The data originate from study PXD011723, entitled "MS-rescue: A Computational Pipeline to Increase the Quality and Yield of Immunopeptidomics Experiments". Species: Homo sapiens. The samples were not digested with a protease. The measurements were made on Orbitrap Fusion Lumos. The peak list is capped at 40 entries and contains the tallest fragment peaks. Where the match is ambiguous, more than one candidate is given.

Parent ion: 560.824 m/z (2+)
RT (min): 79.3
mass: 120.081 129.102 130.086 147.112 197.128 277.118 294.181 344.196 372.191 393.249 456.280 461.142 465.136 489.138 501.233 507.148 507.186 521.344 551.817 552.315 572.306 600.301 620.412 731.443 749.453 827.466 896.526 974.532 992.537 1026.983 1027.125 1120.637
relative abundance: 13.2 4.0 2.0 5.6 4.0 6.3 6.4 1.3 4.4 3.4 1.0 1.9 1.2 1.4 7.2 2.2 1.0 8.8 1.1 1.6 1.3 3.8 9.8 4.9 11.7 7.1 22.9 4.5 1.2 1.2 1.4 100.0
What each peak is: 147.112 y1, 294.181 y2, 393.249 y3, 521.344 y4, 620.412 y5, 749.453 y6, 896.526 y7, 372.191 b3, 501.233 b4, 600.301 b5, 827.466 b7, 974.532 b8, 129.102 y1-18, 130.086 y1-17, 731.443 y6-18, 197.128 a2, 344.196 a3, 572.306 a5, 551.817 precursor-18^2, 552.315 precursor-17^2, 1120.637 precursor, 277.118 internal FE, 456.280 internal EVKV, 120.081 immonium F
Candidates, best first:
- [Gln->pyro-Glu]-QLFEVKVFK	high
Mods: cyclisation to pyroglutamate on the N-terminus
Molecular formula: C56H85N11O13
Bond coverage: 7 of 8
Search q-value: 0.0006